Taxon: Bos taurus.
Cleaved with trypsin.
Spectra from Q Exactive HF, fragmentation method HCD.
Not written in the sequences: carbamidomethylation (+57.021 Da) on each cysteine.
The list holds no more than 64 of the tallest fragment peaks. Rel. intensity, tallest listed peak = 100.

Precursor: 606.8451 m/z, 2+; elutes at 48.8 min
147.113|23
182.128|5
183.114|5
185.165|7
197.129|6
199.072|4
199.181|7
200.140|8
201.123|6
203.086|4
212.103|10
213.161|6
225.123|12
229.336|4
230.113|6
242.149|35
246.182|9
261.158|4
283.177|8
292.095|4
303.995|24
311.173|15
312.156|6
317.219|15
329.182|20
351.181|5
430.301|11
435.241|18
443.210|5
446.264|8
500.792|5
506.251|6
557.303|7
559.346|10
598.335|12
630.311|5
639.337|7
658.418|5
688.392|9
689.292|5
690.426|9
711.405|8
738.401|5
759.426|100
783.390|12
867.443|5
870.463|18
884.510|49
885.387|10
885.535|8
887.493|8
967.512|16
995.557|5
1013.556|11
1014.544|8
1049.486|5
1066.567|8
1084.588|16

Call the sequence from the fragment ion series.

Precursor m/z 606.8451 at 2+ works out to 1211.676 Da neutral mass.

y ladder as read from the C-terminus, with water plus a proton (19.018) as the base:
y1 147.113: +128.095 = K
y2 246.182: +99.069 = V
y3 317.219: +71.037 = A
y4 430.301: +113.082 = L/I
y6 658.418: +228.117 = a gap that fits D + L/I, or E + V (order open)
y8 884.510: +226.092 = a gap that fits E + P (order open)
y9 1013.556: +129.046 = E
y10 1084.588: +71.032 = A
Last y ion to MH+: 128.09 = K

From the N-terminus, the b series, with one proton (1.007) as its origin:
b2 200.140: +199.133 = a gap that fits A + K (order open)
b3 329.182: +129.042 = E
b? 783.390: +454.208 = a stretch of undetermined residues
b? 967.512: +184.122 = a gap that fits A + L/I (order open)
From the last b ion up to MH+ less water: 227.16 = a gap that fits K + V (order open)

Reading, N- to C-terminus: KAE[226.092][228.117]LAVK (unresolved stretches are given as masses). Mass does not tell L from I, so L stands for either.

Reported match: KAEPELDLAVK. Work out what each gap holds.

- PE: calculated 226.095, observed 226.092
- LD: calculated 228.111, observed 228.117
Its calculated mass is 1211.676 Da, and the precursor gives 1211.676.

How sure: secure
Peak identities: y1 at 147.113, b2-H2O at 182.128, b2-NH3 at 183.114, b2 at 200.140, y2 at 246.182, b3-H2O at 311.173, b3-NH3 at 312.156, y3 at 317.219, b3 at 329.182, y4 at 430.301, precursor-NH3++ at 598.335, internal PELDLA at 639.337, y6 at 658.418, b7 at 783.390, y8 at 884.510, b9 at 967.512, y9 at 1013.556, y10 at 1084.588